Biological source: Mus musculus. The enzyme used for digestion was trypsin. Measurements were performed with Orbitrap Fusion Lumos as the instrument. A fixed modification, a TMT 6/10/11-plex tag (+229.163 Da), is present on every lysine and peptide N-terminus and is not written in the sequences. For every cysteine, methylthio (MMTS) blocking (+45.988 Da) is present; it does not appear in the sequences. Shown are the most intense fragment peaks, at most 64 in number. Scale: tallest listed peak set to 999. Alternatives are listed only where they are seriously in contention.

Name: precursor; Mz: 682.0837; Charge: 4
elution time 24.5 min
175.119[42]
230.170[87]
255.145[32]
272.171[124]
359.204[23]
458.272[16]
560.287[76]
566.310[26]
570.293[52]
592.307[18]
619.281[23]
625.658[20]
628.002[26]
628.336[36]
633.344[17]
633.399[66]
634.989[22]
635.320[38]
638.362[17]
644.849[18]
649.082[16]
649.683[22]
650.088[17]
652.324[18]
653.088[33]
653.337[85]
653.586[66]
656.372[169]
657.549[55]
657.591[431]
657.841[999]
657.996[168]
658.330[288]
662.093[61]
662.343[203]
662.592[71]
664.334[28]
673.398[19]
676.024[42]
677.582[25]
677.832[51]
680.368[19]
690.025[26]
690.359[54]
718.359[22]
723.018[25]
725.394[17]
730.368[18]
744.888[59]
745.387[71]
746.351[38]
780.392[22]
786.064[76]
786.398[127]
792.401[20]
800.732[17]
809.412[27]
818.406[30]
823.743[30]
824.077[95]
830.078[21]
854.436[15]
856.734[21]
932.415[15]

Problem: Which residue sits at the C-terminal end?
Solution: Arginine, symbol R.

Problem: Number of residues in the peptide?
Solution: A total of 21 residues.

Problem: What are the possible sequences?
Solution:
1) AGSDGEANKAEERES[Phospho]PTVSPR (confidence 99%)

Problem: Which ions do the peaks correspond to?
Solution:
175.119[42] [y1]
230.170[87] [tag ion]
255.145[32] [y2-NH3]
272.171[124] [y2]
359.204[23] [y3]
458.272[16] [y4]
560.287[76] [b4]
566.310[26] [unknown]
570.293[52] [y10-H3PO4^2]
592.307[18] [unknown]
619.281[23] [y10^2]
625.658[20] [unknown]
628.002[26] [unknown]
628.336[36] [unknown]
633.344[17] [unknown]
633.399[66] [unknown]
634.989[22] [b14^3]
635.320[38] [b14^3 M+1]
638.362[17] [y6-H2O]
644.849[18] [b9^2]
649.082[16] [unknown]
649.683[22] [unknown]
650.088[17] [unknown]
652.324[18] [unknown]
653.088[33] [unknown]
653.337[85] [unknown]
653.586[66] [unknown]
656.372[169] [y6]
657.549[55] [unknown]
657.591[431] [parent-H3PO4^4]
657.841[999] [parent-H3PO4^4 M+1]
657.996[168] [unknown]
658.330[288] [unknown]
662.093[61] [unknown]
662.343[203] [unknown]
662.592[71] [unknown]
664.334[28] [unknown]
673.398[19] [unknown]
676.024[42] [unknown]
677.582[25] [parent-H2O^4]
677.832[51] [parent-NH3^4]
680.368[19] [b10^2]
690.025[26] [unknown]
690.359[54] [unknown]
718.359[22] [a6]
723.018[25] [unknown]
725.394[17] [y7-H3PO4]
730.368[18] [unknown]
744.888[59] [b11^2]
745.387[71] [b11^2 M+1]
746.351[38] [b6]
780.392[22] [unknown]
786.064[76] [unknown]
786.398[127] [unknown]
792.401[20] [unknown]
800.732[17] [unknown]
809.412[27] [b12^2]
818.406[30] [unknown]
823.743[30] [unknown]
824.077[95] [unknown]
830.078[21] [unknown]
854.436[15] [y8-H3PO4]
856.734[21] [unknown]
932.415[15] [unknown]

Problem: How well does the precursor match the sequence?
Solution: m/z calculated: 682.0853. Resulting error: -2.4 ppm.

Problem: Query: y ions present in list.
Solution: y1, y2, y3, y4, y6 and y10.

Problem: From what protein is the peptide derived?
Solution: Alpha-protein kinase 3 (Alpk3, Q924C5), residues 1151 to 1171.

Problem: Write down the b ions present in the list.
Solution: b4, b6, b9, b10, b11, b12 and b14.